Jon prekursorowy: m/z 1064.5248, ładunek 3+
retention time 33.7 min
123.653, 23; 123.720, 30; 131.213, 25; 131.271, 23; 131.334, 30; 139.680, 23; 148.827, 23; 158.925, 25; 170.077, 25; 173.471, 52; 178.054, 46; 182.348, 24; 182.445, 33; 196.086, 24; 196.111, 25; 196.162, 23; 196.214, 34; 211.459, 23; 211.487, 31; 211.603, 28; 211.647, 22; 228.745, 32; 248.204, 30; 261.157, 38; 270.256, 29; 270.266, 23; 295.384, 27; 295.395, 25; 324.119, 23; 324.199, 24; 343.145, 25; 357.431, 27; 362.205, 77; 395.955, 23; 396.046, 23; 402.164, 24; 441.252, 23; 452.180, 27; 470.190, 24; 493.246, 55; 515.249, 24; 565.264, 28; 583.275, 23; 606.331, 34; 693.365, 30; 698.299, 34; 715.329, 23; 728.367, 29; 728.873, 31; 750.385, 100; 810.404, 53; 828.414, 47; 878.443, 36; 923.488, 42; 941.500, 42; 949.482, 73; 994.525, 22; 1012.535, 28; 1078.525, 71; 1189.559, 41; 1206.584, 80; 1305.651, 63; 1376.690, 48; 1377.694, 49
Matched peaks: y2+ +NK at 261.157 | y3+ +T at 362.205 | y4+ +M at 493.246 | y5+ +L at 606.331 | y6+ +S at 693.365 | y7+ +G at 750.385 | y8+ +Q at 878.443 | y9+ +A at 949.482 | y10+ +E at 1078.525 | y11+ +Q at 1206.584 | y12+ +V at 1305.651 | y13+ +A at 1376.690 | b6+ at 715.329 | b7+ +L at 828.414 | b8+ +I at 941.500 | b9+ +A at 1012.535 | y11-NH3+ at 1189.559 | b4-NH3+ at 470.190 | b5-NH3+ at 583.275 | b6-NH3+ at 698.299 | b7-H2O+ at 810.404 | b8-H2O+ at 923.488 | b9-H2O+ at 994.525 | internal ASEN at 402.164 | y13+ isotope at 1377.694
Putative peptide: QQETIDLIASENIC(cam)SLAVQEAQGSLMTNK 0.99
Modifications: carbamidomethylation on C14
Error: +1.2 ppm
Matched intensity: 52%
Organism: Kuenenia stuttgartiensis
Order taken from the database: Q1-D6, S10-L16, N28-K29

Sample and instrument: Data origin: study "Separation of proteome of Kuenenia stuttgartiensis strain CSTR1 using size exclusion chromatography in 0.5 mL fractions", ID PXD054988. Organism: Candidatus Kuenenia stuttgartensis. The sample: run type: fraction series; strain: CSTR1; material: cell extract; extract: size exclusion fraction F18 (0.5 mL); fraction: F18. The proteins had been digested by trypsin. Instrument: Orbitrap Fusion, HCD.